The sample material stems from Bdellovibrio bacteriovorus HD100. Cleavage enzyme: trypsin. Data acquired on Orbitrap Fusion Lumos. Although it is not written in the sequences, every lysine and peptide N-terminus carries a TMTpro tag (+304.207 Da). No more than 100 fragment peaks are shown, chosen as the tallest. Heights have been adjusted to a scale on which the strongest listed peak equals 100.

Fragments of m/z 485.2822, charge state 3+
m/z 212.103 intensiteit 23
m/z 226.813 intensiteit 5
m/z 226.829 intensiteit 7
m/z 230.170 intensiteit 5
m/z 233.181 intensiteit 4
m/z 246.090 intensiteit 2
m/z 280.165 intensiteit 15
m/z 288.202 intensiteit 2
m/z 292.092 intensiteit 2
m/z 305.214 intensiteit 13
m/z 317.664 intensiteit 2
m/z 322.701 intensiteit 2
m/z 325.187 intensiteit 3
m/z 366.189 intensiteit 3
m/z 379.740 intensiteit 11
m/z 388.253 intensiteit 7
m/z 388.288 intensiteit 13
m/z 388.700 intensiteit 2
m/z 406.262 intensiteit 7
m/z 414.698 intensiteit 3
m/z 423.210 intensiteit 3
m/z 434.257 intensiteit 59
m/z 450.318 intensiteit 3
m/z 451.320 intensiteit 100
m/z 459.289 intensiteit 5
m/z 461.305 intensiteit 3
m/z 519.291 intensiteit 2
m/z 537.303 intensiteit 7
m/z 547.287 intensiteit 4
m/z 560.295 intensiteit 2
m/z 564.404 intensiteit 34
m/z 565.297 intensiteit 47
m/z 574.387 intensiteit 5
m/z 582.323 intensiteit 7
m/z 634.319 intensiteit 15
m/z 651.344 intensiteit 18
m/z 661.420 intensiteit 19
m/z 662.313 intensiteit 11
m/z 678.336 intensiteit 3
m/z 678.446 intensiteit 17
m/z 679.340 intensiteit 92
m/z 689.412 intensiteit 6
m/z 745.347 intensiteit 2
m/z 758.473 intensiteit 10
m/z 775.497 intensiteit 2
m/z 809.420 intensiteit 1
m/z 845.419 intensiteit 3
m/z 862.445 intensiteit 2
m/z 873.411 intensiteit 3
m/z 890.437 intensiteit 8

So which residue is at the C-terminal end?
Lysine [K].

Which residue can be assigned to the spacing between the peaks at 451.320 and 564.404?
The spacing comes out at 113.084. That corresponds to leucine or isoleucine (L/I), residue mass 113.084.

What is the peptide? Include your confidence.
- EMNPNIK: 99%

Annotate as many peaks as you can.
451.320 is y_1+; 679.340 is b_3+; 434.257 is b_1+; 565.297 is b_2+; 564.404 is y_2+; 212.103 is int(NP); 661.420 is y_3-NH3+; 651.344 is a_3+; 678.446 is y_3+; 305.214 is whole tag; 662.313 is b_3-NH3+; 379.740 is y_4-NH3++; 758.473 is y_4-NH3+; 890.437 is b_5+; 537.303 is a_2+; 406.262 is a_1+; 388.253 is y_4++; 547.287 is b_2-H2O+; 325.187 is int(PNI); 873.411 is b_5-NH3+; 246.090 is int(MN); 775.497 is y_4+; 862.445 is a_5+